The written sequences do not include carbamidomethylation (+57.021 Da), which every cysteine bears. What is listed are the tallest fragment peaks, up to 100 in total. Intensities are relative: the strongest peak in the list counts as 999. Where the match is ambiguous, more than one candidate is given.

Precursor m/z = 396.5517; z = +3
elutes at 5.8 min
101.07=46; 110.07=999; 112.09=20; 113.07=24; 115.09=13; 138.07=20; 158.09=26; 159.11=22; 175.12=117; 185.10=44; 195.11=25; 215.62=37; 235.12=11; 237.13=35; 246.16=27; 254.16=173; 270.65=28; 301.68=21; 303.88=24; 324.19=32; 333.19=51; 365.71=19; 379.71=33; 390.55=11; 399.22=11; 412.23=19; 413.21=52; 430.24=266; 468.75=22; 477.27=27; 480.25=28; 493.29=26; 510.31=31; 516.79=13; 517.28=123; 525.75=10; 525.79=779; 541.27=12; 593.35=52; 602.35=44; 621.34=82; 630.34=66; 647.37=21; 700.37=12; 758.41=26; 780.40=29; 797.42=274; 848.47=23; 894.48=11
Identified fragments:
175.12: y1 +R
246.16: y2 +A
333.19: y3 +S
430.24: y4 +P
215.62: y4^2+
700.37: y7 +AAQ
797.42: y8 +P
399.22: y8^2+
477.27: y9^2+ +R
525.79: y10^2+ +P
235.12: b2 +HP
630.34: b6
758.41: b7 +Q
379.71: b7^2+
158.09: y1-NH3
412.23: y4-H2O
413.21: y4-NH3
541.27: y5-NH3
270.65: y5-H2O^2+
780.40: y8-NH3
468.75: y9-NH3^2+
516.79: y10-H2O^2+
517.28: y10-NH3^2+
602.35: a6
390.55: parent-H2O^3+
254.16: PR internal
493.29: PRPAA internal
621.34: PRPAAQ internal
101.07: immonium Q
110.07: immonium H
112.09: immonium R-NH3
Best hit: HPRPAAQPSAR (prob. 99%)
Formula: C50H82N20O14
Monoisotopic mass: 1186.6319 Da
Precursor error: +1.1 ppm
Matched intensity: 88%
Cleavages seen: 9 of 10
Source protein: Mitochondrial carrier homolog 1 (MTCH1, Q9NZJ7)
Position in protein: 53-63
Species: Homo sapiens
Order not shown by the fragments: none

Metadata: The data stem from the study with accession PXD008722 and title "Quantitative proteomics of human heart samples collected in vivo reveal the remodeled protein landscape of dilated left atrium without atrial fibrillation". The biological source of the sample is Homo sapiens. Sample conditions: material: right atrium biopsy; clinical group: mitral valve regurgitation; fraction: 2. Proteolysis: trypsin. For these measurements the instrument was Q Exactive and fragmentation was done by HCD.